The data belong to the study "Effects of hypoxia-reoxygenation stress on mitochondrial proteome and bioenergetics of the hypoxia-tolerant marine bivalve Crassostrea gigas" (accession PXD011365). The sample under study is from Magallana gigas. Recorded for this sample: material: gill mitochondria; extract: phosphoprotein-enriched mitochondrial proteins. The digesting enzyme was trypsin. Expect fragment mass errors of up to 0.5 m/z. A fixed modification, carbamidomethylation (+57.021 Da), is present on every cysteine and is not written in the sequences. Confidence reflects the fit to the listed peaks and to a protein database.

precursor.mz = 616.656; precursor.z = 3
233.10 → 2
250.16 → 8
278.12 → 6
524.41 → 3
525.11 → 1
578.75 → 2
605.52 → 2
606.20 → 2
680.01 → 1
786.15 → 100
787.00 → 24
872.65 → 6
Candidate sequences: {"NYPDNPLFKPSSLLDK": "weak"}
Ions assigned:
* 786.15 = y14(2+)
* 250.16 = a2
* 278.12 = b2
* 524.41 = y14(3+)